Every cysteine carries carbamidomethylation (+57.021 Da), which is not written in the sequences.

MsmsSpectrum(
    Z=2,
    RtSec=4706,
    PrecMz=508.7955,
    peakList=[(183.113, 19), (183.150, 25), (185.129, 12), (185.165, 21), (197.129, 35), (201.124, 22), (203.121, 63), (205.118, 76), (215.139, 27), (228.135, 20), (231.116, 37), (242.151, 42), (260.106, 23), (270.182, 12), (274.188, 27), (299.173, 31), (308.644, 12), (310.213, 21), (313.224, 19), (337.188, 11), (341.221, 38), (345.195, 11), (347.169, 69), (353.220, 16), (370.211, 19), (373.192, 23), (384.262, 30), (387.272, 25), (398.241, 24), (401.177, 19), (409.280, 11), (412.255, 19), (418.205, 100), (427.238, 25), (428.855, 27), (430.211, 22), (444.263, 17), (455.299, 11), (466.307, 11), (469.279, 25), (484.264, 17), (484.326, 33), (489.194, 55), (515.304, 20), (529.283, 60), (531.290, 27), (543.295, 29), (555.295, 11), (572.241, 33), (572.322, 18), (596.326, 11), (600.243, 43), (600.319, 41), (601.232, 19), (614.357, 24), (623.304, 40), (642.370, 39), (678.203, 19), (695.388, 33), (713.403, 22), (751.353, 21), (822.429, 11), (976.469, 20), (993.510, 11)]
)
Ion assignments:
a(2): 203.121
y(2): 205.118
b(2): 231.116
b(6): 529.283
b(7): 642.370
b(8)-18: 695.388
b(8): 713.403
Suggested sequence: VMAGLGIAVVS
Match confidence: 99%
Theoretical neutral mass: 1015.5736 Da; Intensity explained: 19%; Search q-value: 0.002; Specificity: one end was not made by the enzyme

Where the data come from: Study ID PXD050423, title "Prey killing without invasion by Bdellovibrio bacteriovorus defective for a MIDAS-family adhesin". Sample conditions: organism: Escherichia coli prey with Bdellovibrio bacteriovorus predator; strain: B. bacteriovorus HD100 Δbd0875 on E. coli S17-1; material: empty bdelloplasts enriched by Percoll gradient; genotype: predator deletion of bd0875 (MIDAS adhesin). Proteins were subjected to digestion with trypsin. Note that the data were acquired on Q Exactive with HCD fragmentation.